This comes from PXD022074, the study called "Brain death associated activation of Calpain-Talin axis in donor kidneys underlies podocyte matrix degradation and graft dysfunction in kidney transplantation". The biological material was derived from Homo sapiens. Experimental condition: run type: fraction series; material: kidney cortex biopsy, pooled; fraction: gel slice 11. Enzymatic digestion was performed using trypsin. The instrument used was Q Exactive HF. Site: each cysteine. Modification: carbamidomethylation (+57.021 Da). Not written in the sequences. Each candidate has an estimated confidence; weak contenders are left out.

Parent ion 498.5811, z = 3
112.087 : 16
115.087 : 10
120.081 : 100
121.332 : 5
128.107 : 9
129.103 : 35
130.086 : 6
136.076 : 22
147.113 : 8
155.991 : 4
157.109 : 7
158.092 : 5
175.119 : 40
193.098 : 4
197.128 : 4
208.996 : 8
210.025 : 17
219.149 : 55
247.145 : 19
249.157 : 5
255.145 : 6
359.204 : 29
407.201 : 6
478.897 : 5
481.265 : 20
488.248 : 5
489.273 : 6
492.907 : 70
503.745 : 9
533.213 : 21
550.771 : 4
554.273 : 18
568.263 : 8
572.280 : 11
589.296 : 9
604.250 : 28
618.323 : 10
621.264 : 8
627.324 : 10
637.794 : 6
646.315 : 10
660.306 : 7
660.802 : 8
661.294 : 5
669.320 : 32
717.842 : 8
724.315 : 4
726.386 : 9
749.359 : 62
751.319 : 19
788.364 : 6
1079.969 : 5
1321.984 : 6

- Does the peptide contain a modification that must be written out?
  No, nothing to report.

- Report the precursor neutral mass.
  That works out to 1492.721 Da: (m/z − 1.00728) × 3.

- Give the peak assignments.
  m/z 175.12: y1 +R
m/z 359.20: y3 +PS
m/z 488.25: y4 +E
m/z 481.27: y8^2+
m/z 589.30: y10^2+ +SE
m/z 669.32: y11^2+ +C
m/z 533.21: b4
m/z 604.25: b5 +A
m/z 751.32: b6 +F
m/z 503.75: b8^2+ +VR
m/z 568.26: b9^2+ +E
m/z 660.31: b11^2+ +PS
m/z 157.11: y1-18
m/z 158.09: y1-17
m/z 627.32: y5-17
m/z 726.39: y6-17
m/z 660.80: y11-17^2+
m/z 492.91: prec-17^3+
m/z 219.15: internal FV-28
m/z 247.15: internal FV
m/z 112.09: immonium R-17
m/z 120.08: immonium F

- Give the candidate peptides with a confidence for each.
  RCSEAFVREPSR - confident, 99%

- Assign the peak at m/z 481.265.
  The peak at m/z 481.265 is the ion y8^2+, which here means the last 8 residues (AFVREPSR), charge 2+.